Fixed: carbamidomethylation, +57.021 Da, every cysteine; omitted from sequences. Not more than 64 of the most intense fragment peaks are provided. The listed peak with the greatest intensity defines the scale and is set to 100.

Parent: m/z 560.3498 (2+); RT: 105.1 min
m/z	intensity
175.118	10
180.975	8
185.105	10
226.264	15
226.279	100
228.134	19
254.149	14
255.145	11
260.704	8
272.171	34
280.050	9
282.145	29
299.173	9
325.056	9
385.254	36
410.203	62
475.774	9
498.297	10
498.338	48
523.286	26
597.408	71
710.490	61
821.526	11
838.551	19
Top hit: (pyro)-QAVQLVILPR (confident)
Modified residues: cyclisation to pyroglutamate on the N-terminus
Matched intensity: 72%
Bonds covered: 7 of 9
Precursor neutral mass: 1118.685 Da
Order not shown by the fragments: Q1-V3
Peak labels:
| m/z | ion |
|---|---|
| 175.118 | y1 |
| 228.134 | int VQ |
| 254.149 | a3 |
| 255.145 | y2-NH3 |
| 272.171 | y2 |
| 282.145 | b3 |
| 299.173 | int AVQ |
| 385.254 | y3 |
| 410.203 | b4 |
| 498.338 | y4 |
| 523.286 | b5 |
| 597.408 | y5 |
| 710.490 | y6 |
| 821.526 | y7-NH3 |
| 838.551 | y7 |

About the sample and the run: The study covers Synechocystis sp. PCC 6803 and Chlamydomonas reinhardtii. Recorded for this sample: extract: co-immunoprecipitation eluate, in-gel trypsin digest. The proteins had been digested by trypsin. Fragmentation = HCD.